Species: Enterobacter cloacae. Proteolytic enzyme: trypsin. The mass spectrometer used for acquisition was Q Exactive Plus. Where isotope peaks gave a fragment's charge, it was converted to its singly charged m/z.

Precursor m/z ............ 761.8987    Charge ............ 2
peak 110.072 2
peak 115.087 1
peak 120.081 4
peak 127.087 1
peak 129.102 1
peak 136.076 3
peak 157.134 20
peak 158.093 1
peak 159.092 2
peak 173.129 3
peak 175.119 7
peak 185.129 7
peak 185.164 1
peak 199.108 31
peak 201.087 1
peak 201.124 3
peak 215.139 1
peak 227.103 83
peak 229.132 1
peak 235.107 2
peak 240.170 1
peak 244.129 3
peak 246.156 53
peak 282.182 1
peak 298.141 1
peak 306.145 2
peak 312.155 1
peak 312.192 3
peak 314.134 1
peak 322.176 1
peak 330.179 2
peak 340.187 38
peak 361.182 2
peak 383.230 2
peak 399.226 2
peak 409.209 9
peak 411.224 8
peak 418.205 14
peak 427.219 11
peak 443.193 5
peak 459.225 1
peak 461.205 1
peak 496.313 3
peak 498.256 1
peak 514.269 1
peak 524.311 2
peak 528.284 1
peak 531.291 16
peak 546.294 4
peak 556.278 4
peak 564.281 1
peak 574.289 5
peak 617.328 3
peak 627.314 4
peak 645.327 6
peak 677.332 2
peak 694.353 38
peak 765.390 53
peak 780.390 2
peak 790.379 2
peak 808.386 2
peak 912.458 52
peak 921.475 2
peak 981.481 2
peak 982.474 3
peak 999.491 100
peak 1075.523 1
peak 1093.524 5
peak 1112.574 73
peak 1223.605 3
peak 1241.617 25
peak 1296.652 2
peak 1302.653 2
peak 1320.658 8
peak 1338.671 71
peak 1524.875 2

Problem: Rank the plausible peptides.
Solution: ALPELSFAYLGDAR [very strong]

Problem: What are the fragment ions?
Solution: [(999.49, "y9"), (227.10, "PE internal"), (1112.57, "y10"), (1338.67, "y12"), (765.39, "y7"), (246.16, "y2"), (912.46, "y8"), (340.19, "LPE internal"), (694.35, "y6"), (199.11, "PE-CO internal"), (1241.62, "y11"), (157.13, "a2"), (531.29, "y5"), (418.21, "y4"), (427.22, "PELS internal"), (1320.66, "y12-H2O"), (411.22, "b4"), (185.13, "b2"), (175.12, "y1"), (645.33, "PELSFA internal"), (574.29, "PELSF internal"), (120.08, "imm. F"), (201.12, "LS internal"), (173.13, "LS-CO internal"), (496.31, "a5"), (1223.61, "y11-H2O"), (136.08, "imm. Y"), (306.15, "SFA internal"), (361.18, "y3"), (677.33, "y6-NH3"), (524.31, "b5"), (981.48, "y9-H2O"), (383.23, "a4"), (235.11, "SF internal"), (282.18, "b3"), (158.09, "y1-NH3"), (322.18, "LPE-H2O internal"), (229.13, "y2-NH3")]

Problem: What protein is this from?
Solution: Ornithine carbamoyltransferase (argF, A0A7H8UAH2), residues 154 to 167.

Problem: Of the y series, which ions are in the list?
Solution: y1, y2, y3, y4, y5, y6, y7, y8, y9, y10, y11 and y12.

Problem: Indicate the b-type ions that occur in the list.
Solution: b2, b3, b4 and b5.